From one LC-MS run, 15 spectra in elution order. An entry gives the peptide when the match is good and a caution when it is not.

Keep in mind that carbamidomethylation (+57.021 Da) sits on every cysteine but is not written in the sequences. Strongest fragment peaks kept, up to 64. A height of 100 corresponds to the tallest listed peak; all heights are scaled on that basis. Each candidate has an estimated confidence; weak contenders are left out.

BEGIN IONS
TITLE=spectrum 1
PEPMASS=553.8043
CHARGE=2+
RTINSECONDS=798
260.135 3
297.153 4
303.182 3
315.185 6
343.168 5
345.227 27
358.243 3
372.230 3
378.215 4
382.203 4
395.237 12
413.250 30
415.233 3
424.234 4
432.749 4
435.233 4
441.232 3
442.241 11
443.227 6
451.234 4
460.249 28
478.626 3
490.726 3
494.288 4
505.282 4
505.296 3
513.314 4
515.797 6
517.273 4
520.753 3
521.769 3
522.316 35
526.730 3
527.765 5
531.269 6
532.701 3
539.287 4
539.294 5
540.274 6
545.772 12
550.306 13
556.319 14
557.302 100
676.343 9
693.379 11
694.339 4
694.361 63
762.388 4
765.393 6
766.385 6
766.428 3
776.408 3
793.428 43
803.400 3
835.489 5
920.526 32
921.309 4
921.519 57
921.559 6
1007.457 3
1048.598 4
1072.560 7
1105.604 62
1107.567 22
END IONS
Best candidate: GQKVHPN[+0.9840]GIR (0.99)
PTMs: deamidation on N7
Error: -4.7 ppm
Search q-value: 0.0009
Residues whose order the peaks leave open: G1-Q2, G8-R10
Matched peaks: 557.302 (y(5)), 694.361 (y(6)), 921.519 (y(8)), 793.428 (y(7)), 522.316 (a(5)), 413.250 (b(4)), 460.249 (y(4)), 345.227 (y(3)), 550.306 (b(5)), 395.237 (b(4)-H2O), 442.241 (y(4)-H2O), 540.274 (y(5)-NH3), 443.227 (y(4)-NH3), 762.388 (b(7)), 297.153 (b(3)-NH3), 776.408 (y(7)-NH3)

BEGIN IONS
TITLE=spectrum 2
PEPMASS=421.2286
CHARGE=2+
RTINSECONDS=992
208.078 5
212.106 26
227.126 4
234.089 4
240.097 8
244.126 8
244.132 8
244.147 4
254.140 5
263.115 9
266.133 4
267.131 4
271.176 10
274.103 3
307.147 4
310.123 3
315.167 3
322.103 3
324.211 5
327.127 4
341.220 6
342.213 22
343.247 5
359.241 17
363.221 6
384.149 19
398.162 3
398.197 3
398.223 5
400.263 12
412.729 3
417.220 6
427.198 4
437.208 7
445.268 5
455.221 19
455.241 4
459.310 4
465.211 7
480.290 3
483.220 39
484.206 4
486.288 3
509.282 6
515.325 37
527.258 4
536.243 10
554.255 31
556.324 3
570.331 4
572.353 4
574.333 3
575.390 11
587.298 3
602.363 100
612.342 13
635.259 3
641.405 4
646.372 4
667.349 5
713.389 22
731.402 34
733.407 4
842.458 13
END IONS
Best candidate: QE[-18.0106]SGVALR (0.75)
Matched peaks: 602.363 (y(6)), 483.220 (b(5)), 515.325 (y(5)), 554.255 (b(6)), 212.106 (a(2)), 342.213 (y(3)-NH3), 713.389 (y(7)), 455.221 (a(5)), 384.149 (b(4)), 359.241 (y(3)), 271.176 (y(2)-NH3), 536.243 (b(6)-H2O), 240.097 (b(2)), 244.126 (internal SGV), 465.211 (b(5)-H2O), 667.349 (b(7)), 327.127 (b(3)), 315.167 (internal SGVA)

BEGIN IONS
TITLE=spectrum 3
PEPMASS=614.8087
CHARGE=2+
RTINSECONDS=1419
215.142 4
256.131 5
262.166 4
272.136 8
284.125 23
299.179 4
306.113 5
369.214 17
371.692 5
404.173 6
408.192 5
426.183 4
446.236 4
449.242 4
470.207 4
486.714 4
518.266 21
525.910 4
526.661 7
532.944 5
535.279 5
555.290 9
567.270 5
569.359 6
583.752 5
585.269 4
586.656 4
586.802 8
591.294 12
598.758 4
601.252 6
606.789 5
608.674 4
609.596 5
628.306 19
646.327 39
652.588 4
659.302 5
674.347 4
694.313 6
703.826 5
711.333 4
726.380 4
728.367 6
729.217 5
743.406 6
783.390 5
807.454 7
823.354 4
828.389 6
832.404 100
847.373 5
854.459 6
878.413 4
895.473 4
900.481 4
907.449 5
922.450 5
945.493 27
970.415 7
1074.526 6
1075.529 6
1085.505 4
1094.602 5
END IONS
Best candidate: GPEIWQQTGGR (0.99)
PTMs: none
Error: +2.6 ppm
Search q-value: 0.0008
Residues whose order the peaks leave open: G1-P2, Q7-R11
Matched peaks: 832.404 (y(7)), 646.327 (y(6)), 945.493 (y(8)), 284.125 (b(3)), 518.266 (y(5)), 628.306 (y(6)-H2O), 272.136 (y(3)-NH3), 1075.529 (y(9)+i), 1074.526 (y(9)), 694.313 (b(6)-NH3), 408.192 (y(7)-NH3²⁺), 256.131 (a(3)), 922.450 (b(8)-H2O), 711.333 (b(6))

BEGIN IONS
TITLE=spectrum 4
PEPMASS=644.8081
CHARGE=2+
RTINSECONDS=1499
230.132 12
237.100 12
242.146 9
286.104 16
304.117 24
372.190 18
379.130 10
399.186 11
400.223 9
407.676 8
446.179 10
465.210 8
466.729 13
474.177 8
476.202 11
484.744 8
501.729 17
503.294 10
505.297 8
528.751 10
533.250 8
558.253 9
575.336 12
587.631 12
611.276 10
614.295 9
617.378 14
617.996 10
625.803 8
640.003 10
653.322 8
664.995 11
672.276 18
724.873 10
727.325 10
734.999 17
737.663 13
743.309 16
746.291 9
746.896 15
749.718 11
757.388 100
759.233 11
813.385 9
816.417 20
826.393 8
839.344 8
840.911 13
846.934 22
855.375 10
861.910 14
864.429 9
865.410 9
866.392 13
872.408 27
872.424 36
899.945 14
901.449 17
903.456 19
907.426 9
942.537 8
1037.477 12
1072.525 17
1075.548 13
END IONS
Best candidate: TDSLDPNELER (0.90)
PTMs: none
Error: +5.7 ppm
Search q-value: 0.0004
Residues whose order the peaks leave open: T1-D2, P6-N7, E8-R11
Matched peaks: 757.388 (y(6)), 872.408 (y(7)), 304.117 (b(3)), 1072.525 (y(9)), 286.104 (b(3)-H2O), 743.309 (b(7)), 399.186 (b(4)-H2O), 855.375 (y(7)-NH3), 611.276 (b(6)-H2O), 400.223 (y(3)-NH3), 484.744 (y(8)-NH3²⁺)

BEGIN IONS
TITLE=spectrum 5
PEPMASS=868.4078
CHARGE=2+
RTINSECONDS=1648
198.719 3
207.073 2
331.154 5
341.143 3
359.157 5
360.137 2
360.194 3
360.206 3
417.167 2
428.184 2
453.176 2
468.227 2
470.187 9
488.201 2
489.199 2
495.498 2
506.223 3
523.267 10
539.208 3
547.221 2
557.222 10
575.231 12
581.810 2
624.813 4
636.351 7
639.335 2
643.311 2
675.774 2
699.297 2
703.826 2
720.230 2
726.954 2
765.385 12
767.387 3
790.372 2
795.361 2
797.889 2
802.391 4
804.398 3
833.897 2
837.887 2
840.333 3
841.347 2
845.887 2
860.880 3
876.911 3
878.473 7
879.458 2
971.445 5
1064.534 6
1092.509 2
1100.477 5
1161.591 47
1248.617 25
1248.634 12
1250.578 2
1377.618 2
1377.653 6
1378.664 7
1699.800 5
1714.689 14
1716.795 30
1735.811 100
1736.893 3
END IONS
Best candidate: AGTEESPGEIELYQGR (0.99)
PTMs: none
Error: -2.9 ppm
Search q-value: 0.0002
Residues whose order the peaks leave open: A1-E4, G8-E9, Q14-R16
Matched peaks: 1735.811 (precursor), 1161.591 (y(10)), 1248.617 (y(11)), 765.385 (y(6)), 575.231 (b(6)), 557.222 (b(6)-H2O), 523.267 (y(4)), 470.187 (b(5)-H2O), 1378.664 (y(12)+i), 636.351 (y(5)), 878.473 (y(7)), 1377.653 (y(12)), 1064.534 (y(9)), 971.445 (b(10)), 359.157 (b(4)), 1100.477 (b(11)), 624.813 (y(11)²⁺), 360.194 (y(3)), 341.143 (b(4)-H2O), 840.333 (b(9)-H2O), 360.137 (internal TEE), 488.201 (b(5)), 639.335 (internal PGEIEL), 795.361 (y(14)-H2O²⁺)

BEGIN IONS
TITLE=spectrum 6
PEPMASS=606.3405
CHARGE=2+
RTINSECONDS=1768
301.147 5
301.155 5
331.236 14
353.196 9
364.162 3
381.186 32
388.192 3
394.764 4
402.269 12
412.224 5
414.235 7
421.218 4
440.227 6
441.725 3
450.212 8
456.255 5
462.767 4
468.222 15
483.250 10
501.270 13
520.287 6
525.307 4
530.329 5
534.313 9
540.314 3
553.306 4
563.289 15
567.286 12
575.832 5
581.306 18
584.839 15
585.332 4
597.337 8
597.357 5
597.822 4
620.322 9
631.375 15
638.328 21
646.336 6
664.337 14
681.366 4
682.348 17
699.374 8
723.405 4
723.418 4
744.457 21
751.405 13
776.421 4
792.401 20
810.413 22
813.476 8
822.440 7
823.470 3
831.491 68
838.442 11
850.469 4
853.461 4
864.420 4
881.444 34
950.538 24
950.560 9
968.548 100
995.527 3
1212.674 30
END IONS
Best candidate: [+43.0058]-TVHSLTQALAK (0.90)
PTMs: carbamylation on the N-terminus
Error: -0.4 ppm
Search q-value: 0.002
Residues whose order the peaks leave open: L9-K11
Matched peaks: 968.548 (y(9)), 831.491 (y(8)), 881.444 (b(8)), 381.186 (b(3)), 950.538 (y(9)-H2O), 810.413 (b(7)), 744.457 (y(7)), 792.401 (b(7)-H2O), 581.306 (b(5)), 682.348 (b(6)), 631.375 (y(6)), 468.222 (b(4)), 563.289 (b(5)-H2O), 331.236 (y(3)), 664.337 (b(6)-H2O), 402.269 (y(4)), 353.196 (a(3)), 534.313 (y(10)²⁺), 813.476 (y(8)-H2O), 597.337 (precursor-H2O²⁺), 450.212 (b(4)-H2O), 414.235 (internal LTQA), 440.227 (a(4)), 301.147 (internal TQA), 530.329 (y(5)), 597.822 (precursor-NH3²⁺), 553.306 (a(5)), 525.307 (y(10)-H2O²⁺), 864.420 (b(8)-NH3)

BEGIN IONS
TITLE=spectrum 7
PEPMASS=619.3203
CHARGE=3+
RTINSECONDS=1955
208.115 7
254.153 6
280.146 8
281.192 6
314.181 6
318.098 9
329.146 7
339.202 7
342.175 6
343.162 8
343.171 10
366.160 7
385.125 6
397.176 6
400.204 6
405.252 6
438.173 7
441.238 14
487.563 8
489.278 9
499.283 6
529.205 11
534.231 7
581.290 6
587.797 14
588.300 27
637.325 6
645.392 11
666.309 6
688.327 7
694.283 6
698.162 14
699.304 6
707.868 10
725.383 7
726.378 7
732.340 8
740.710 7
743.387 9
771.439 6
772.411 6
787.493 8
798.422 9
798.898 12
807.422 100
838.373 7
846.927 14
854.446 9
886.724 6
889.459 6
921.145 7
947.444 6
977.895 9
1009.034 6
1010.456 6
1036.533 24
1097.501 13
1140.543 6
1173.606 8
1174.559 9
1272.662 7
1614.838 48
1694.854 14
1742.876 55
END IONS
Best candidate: IEAGAAAVHFEDQLASVK (0.99)
PTMs: none
Error: -4.6 ppm
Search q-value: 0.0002
Residues whose order the peaks leave open: A3-G4, E11-D12, Q13-K18
Matched peaks: 807.422 (y(16)²⁺), 1742.876 (y(17)), 1036.533 (y(9)), 846.927 (b(17)-NH3²⁺), 798.898 (y(16)-NH3²⁺), 645.392 (y(6)), 529.205 (internal HFED), 707.868 (y(13)²⁺), 743.387 (y(14)²⁺), 798.422 (y(16)-H2O²⁺), 1173.606 (y(10)), 329.146 (internal EAGA), 1272.662 (y(11)), 889.459 (y(8))

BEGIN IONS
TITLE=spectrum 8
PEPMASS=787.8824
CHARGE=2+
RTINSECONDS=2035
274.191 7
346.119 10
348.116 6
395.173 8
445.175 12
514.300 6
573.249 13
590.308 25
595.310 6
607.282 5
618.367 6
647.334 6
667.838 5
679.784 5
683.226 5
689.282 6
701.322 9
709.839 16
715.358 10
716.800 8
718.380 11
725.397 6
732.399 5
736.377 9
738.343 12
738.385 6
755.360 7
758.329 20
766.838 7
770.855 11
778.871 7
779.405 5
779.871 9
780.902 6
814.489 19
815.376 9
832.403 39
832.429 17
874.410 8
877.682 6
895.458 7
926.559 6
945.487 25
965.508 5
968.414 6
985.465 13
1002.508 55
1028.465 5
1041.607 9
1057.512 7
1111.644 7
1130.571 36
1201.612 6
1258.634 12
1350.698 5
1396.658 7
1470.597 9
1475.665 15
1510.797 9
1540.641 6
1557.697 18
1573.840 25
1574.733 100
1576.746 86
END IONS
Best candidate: VGCGAQGLNQGLNMR (0.99)
PTMs: only the fixed ones
Error: +3.1 ppm
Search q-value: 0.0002
Residues whose order the peaks leave open: G11-R15
Matched peaks: 1002.508 (y(9)), 832.403 (y(7)), 1130.571 (y(10)), 945.487 (y(8)), 590.308 (y(5)), 709.839 (y(13)²⁺), 1475.665 (y(14)), 573.249 (b(6)), 985.465 (b(10)), 1258.634 (y(12)), 738.343 (y(14)²⁺), 718.380 (y(6)), 346.119 (internal GCGA), 701.322 (y(13)-NH3²⁺), 815.376 (y(7)-NH3), 778.871 (precursor-H2O²⁺), 968.414 (b(10)-NH3), 1201.612 (y(11))

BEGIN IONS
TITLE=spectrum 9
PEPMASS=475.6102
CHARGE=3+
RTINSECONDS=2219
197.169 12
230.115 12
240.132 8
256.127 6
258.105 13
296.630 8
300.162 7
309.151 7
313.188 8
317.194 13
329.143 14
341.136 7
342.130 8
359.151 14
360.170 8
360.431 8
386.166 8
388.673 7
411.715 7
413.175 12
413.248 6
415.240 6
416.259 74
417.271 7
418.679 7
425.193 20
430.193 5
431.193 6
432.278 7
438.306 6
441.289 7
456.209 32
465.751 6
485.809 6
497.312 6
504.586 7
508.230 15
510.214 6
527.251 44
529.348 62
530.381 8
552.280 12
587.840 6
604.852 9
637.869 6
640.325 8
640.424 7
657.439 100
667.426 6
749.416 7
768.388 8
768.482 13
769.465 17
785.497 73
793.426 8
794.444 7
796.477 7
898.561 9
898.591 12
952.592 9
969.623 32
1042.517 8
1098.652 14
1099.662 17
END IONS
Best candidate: PTQEAIQKLVAAR (0.99)
PTMs: none
Error: -4.2 ppm
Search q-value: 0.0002
Residues whose order the peaks leave open: P1-Q3, A11-R13
Matched peaks: 657.439 (y(6)), 416.259 (y(4)), 785.497 (y(7)), 529.348 (y(5)), 527.251 (b(5)), 456.209 (b(4)), 969.623 (y(9)), 1099.662 (y(10)+i), 1098.652 (y(10)), 329.143 (internal QEA), 317.194 (y(3)), 768.482 (y(7)-NH3), 898.591 (y(8)), 230.115 (internal TQ), 604.852 (y(11)-H2O²⁺), 952.592 (y(9)-NH3), 768.388 (b(7)), 313.188 (internal AIQ), 640.325 (b(6)), 300.162 (y(3)-NH3), 309.151 (b(3)-H2O), 441.289 (y(8)-NH3²⁺), 640.424 (y(6)-NH3), 510.214 (b(5)-NH3), 430.193 (internal TQEA)

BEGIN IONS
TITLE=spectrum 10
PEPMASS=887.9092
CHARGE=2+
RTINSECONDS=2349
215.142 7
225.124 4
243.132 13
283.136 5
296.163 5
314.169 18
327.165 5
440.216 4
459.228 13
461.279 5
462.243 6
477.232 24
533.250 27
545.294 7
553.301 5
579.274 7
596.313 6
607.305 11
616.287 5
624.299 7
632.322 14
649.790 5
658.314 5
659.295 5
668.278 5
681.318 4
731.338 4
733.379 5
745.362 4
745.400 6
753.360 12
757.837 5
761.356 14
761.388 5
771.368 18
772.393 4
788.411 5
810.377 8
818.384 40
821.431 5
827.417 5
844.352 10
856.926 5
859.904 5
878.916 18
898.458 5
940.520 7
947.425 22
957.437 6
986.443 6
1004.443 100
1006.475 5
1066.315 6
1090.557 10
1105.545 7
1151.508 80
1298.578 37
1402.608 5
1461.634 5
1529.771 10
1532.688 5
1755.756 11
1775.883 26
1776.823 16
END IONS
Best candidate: EIAYFFGEGEVCPRT (0.99)
PTMs: only the fixed ones
Error: +0.4 ppm
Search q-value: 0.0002
Residues whose order the peaks leave open: E1-I2, P13-T15
Matched peaks: 1004.443 (y(9)), 1151.508 (y(10)), 818.384 (y(7)), 1298.578 (y(11)), 533.250 (y(4)), 477.232 (b(4)), 947.425 (y(8)), 314.169 (b(3)), 771.368 (b(6)), 878.916 (precursor-H2O²⁺), 632.322 (y(5)), 761.356 (y(6)), 243.132 (b(2)), 459.228 (b(4)-H2O), 753.360 (b(6)-H2O), 810.377 (b(7)-H2O), 624.299 (b(5)), 215.142 (a(2)), 986.443 (y(9)-H2O), 957.437 (b(8)), 757.837 (y(13)-H2O²⁺), 649.790 (y(11)²⁺), 1461.634 (y(12)), 296.163 (b(3)-H2O), 1532.688 (y(13)), 1402.608 (b(12)), 731.338 (y(12)²⁺), 225.124 (b(2)-H2O)

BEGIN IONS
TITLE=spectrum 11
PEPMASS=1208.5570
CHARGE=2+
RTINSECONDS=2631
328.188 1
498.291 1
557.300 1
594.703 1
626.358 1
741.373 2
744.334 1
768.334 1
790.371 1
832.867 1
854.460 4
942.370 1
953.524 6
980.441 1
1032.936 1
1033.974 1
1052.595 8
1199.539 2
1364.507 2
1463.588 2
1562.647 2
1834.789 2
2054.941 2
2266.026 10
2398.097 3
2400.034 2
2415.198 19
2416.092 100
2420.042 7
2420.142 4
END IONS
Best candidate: LVDVAQDLVVTEDDCGTHEGIM (0.90)
PTMs: only the fixed ones
Error: +2.5 ppm
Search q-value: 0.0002
Residues whose order the peaks leave open: L1-D3, V4-A5, T11-C15, G16-M22
Matched peaks: 2416.092 (precursor), 1052.595 (b(10)), 953.524 (b(9)), 854.460 (b(8)), 741.373 (b(7)), 1364.507 (y(12)), 1463.588 (y(13)), 1562.647 (y(14)), 1199.539 (precursor-H2O²⁺), 626.358 (b(6)), 498.291 (b(5)), 744.334 (y(7)), 328.188 (b(3))

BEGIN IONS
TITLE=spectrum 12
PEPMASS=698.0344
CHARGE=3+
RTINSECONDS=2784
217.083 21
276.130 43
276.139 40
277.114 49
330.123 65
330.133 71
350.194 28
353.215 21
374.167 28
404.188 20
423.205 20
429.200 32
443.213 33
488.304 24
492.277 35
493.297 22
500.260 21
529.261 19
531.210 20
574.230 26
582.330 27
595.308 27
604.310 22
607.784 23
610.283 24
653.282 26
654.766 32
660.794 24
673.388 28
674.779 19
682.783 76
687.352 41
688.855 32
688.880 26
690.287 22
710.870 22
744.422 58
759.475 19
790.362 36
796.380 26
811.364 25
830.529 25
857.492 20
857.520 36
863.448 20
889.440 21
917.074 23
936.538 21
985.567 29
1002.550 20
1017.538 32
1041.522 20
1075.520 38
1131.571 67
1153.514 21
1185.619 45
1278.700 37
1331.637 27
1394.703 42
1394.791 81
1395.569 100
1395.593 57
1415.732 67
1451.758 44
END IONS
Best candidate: AEEIVASNPEKYLLLQQF (0.60)
Matched peaks: 330.133 (b(3)), 744.422 (y(6)-NH3), 277.114 (y(2)-NH3), 1278.700 (y(10)), 443.213 (b(4)), 582.330 (y(9)-H2O²⁺), 595.308 (b(6)-H2O), 1331.637 (b(12)), 796.380 (b(8)-H2O)

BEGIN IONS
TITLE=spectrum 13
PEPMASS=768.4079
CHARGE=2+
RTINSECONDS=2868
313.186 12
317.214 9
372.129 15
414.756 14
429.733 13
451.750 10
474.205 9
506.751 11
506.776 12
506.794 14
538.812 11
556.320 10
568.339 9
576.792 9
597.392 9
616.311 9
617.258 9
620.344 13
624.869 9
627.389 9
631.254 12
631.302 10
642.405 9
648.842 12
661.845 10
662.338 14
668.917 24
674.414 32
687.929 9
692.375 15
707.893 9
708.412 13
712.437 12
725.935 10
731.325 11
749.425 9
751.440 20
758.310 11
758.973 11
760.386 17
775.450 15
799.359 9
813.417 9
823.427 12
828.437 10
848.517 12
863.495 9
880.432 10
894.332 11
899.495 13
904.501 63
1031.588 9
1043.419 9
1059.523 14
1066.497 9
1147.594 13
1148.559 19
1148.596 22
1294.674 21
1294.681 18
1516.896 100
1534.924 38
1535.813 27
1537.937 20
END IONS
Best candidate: IQFGWETITEALK (0.90)
PTMs: none
Error: -1.2 ppm
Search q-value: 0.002
Residues whose order the peaks leave open: I1-Q2, G4-W5, I8-K13
Matched peaks: 904.501 (y(8)), 674.414 (y(6)), 1535.813 (precursor), 1294.674 (y(11)), 775.450 (y(7)), 1059.523 (b(9)-NH3), 1147.594 (y(10))

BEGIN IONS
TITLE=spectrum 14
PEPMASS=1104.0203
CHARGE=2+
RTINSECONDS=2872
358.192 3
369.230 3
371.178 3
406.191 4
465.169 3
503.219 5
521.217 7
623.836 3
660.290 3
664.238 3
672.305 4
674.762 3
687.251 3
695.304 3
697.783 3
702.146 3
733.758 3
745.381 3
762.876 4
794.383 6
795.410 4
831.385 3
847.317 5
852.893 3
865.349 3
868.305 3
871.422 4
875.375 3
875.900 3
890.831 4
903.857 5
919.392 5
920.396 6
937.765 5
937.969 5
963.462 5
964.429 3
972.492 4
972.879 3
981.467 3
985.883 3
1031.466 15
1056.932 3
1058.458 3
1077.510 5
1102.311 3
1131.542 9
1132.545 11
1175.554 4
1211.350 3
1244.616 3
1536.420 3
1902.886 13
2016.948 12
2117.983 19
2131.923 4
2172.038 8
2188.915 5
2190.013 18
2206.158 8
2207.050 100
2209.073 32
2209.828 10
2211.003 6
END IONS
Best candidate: RAEGDGEGFIVIDDLVDTGGTA (0.90)
PTMs: none
Error: -5.9 ppm
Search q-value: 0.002
Residues whose order the peaks leave open: R1-F9, I10-V11, D13-L15
Matched peaks: 2207.050 (precursor), 2117.983 (b(21)), 1902.886 (b(18)), 2016.948 (b(20)), 1132.545 (b(11)+i), 1131.542 (b(11)), 521.217 (y(6)), 794.383 (b(15)²⁺), 919.392 (b(9)), 406.191 (y(5)), 1244.616 (b(12))

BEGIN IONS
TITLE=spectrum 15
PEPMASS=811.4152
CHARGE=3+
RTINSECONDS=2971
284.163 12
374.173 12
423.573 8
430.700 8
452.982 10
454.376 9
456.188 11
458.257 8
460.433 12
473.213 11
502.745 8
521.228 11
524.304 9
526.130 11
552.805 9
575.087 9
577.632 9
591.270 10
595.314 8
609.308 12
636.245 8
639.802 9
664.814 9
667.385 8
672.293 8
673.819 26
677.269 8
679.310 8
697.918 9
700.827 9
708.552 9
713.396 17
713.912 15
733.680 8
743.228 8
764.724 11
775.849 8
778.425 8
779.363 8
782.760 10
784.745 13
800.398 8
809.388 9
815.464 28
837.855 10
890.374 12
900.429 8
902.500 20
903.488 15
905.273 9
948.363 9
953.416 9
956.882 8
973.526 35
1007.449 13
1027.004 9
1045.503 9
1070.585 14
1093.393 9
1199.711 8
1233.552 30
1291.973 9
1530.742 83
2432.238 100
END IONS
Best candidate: M[+15.9949]YKENIT[-18.0106]EPEILASLDELIGR (0.20); alternatively M[+15.9949]YKE[-18.0106]NITEPEILASLDELIGR (0.10); alternatively M[+15.9949]YKENITE[-18.0106]PEILASLDELIGR (0.10)
The fragments leave the site open.
Matched peaks (first sequence): 2432.238 (precursor), 1530.742 (b(13)), 973.526 (y(9)), 1233.552 (b(10)), 815.464 (y(7)), 673.819 (b(11)²⁺), 902.500 (y(8)), 713.396 (y(13)²⁺), 1007.449 (b(8)), 664.814 (b(11)-H2O²⁺), 809.388 (b(14)²⁺), 524.304 (internal PEILA), 430.700 (b(7)-H2O²⁺), 800.398 (b(14)-H2O²⁺), 1199.711 (y(11))

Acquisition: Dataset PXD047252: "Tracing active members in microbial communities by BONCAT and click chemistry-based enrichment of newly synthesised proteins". Organisms in this study: Saccharomyces cerevisiae and Escherichia coli str. K-12 substr. W3110. Ball-mill lysis, acetone or methanol/chloroform protein extraction, click-chemistry biotin tagging, enrichment on amino acid-blocked streptavidin beads with DTT elution, FASP tryptic digestion; nanoLC timsTOF Pro in PASEF mode. Sample details: extract: newly synthesised protein eluate (amino acid-blocked streptavidin beads). Digestion of the proteins employed trypsin. Acquired on Bruker Daltonics timsTOF series.